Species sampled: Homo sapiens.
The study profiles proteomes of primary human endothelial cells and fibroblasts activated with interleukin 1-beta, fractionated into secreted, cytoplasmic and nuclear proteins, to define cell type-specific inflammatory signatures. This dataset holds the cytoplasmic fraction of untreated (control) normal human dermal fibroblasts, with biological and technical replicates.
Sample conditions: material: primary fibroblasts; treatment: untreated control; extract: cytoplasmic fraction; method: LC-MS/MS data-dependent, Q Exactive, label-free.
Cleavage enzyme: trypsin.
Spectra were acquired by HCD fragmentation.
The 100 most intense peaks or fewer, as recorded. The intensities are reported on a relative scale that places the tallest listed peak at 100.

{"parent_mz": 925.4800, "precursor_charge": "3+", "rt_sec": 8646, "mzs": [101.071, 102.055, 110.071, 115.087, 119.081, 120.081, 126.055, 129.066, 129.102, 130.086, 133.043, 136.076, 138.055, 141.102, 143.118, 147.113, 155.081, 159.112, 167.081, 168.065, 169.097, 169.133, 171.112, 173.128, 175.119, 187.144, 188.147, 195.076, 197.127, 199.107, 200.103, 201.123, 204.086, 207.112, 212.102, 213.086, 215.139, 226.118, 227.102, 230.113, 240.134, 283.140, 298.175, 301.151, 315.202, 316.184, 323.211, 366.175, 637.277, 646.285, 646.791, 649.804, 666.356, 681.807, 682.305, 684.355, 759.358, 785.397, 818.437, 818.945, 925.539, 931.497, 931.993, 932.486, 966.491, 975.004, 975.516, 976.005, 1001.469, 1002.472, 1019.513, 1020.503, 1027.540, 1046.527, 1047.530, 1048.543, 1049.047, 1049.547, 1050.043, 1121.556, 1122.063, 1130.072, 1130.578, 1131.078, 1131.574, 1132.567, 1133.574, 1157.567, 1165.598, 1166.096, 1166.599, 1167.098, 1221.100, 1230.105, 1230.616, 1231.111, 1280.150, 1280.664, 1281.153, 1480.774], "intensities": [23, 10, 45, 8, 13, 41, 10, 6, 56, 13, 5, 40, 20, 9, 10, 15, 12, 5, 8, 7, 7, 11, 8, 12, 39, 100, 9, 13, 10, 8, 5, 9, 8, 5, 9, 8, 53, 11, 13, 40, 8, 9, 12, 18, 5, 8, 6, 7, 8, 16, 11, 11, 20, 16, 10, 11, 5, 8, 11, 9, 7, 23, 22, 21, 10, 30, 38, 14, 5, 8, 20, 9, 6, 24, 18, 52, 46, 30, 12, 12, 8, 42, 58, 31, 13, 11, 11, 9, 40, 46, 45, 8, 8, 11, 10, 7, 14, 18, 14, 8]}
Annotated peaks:
- 175.12: y1 +R
- 684.36: y5
- 785.40: y6 +T
- 1019.51: y8 +SF
- 818.44: y13++
- 931.50: y15++ +PE
- 975.00: y16++ +S
- 1048.54: y17++ +F
- 1130.07: y18++ +Y
- 1165.60: y19++ +A
- 1280.15: y21++ +TQ
- 215.14: b2 +TL
- 316.18: b3 +T
- 1002.47: y8-NH3
- 966.49: y16-NH3++
- 1121.56: y18-NH3++
- 1221.10: y20-NH3++
- 197.13: b2-H2O
- 298.18: b3-H2O
- 187.14: a2
- 173.13: int. LS-CO
- 199.11: int. PE-CO
- 200.10: int. QA
- 201.12: int. LS
- 212.10: int. TQ-H2O
- 227.10: int. PE
- 230.11: int. TQ
- 283.14: int. TQA-H2O
- 301.15: int. TQA
- 101.07: imm. Q
- 102.06: imm. E
- 110.07: imm. H
- 120.08: imm. F
- 133.04: imm. C(cam)
- 136.08: imm. Y
- 188.15: a2 isotope
- 818.95: y13++ isotope
- 931.99: y15++ isotope
- 932.49: y15++ 2nd isotope
- 1049.05: y17++ isotope
- 1049.55: y17++ 2nd isotope
- 1050.04: y17++ 3rd isotope
- 1122.06: y18-NH3++ isotope
- 1130.58: y18++ isotope
- 1131.08: y18++ 2nd isotope
- 1131.57: y18++ 3rd isotope
- 1166.10: y19++ isotope
- 1166.60: y19++ 2nd isotope
- 1167.10: y19++ 3rd isotope
Best hit: TLTQAYFSPERPLHLSFTHLVC[+57.0215]R selected as M+1 (highly likely, 90%)
Modified residues: carbamidomethylation on C22; Explained intensity: 66%; Bonds covered: 12 of 22; Protein match: Prolyl 3-hydroxylase 3 (P3H3, Q8IVL6); Taxon: Homo sapiens; Residues whose order the peaks leave open: T1-L2, P9-E10, R11-L15, S16-F17, H19-C22